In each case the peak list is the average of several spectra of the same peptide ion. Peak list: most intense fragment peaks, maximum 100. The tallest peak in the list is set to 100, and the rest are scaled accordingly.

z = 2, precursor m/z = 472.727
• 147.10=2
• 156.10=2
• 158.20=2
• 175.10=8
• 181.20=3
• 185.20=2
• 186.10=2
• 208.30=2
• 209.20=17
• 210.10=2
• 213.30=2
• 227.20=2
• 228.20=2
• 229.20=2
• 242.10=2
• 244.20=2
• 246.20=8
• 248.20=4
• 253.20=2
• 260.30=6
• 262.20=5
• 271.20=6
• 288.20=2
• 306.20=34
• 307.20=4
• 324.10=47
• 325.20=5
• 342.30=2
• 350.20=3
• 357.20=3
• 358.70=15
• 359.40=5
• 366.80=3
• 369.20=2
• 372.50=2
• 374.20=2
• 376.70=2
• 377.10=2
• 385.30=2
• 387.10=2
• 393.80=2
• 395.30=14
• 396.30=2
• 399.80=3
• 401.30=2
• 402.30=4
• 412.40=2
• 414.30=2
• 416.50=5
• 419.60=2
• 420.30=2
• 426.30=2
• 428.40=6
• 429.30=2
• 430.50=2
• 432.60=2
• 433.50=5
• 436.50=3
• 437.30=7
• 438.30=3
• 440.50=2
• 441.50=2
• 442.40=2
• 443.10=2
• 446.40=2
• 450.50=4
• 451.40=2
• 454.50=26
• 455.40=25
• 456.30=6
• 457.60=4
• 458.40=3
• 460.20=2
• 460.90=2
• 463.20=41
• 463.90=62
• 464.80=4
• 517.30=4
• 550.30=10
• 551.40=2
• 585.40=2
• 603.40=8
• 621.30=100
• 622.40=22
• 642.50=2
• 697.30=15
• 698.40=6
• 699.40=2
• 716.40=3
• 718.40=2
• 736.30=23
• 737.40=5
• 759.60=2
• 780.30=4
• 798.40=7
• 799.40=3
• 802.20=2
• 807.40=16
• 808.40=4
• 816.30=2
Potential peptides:
* HADPEFTK - very high
Modified residues: none; Explained intensity: 57%; Bond coverage: 6 of 7
Annotation:
147.10	y1
181.20	a2
209.20	b2
248.20	y2
306.20	b3-H2O
324.10	b3
395.30	y3
396.30	y3 iso1
463.90	precursor-H2O++
550.30	b5
551.40	b5 iso1
603.40	y5-H2O
621.30	y5
622.40	y5 iso1
697.30	b6
698.40	b6 iso1
736.30	y6
737.40	y6 iso1
780.30	b7-H2O
798.40	b7
799.40	b7 iso1
807.40	y7
808.40	y7 iso1

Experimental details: Sample from Rattus norvegicus. MS2 fragmentation method: CID. Fragment tolerance: 0.5 m/z.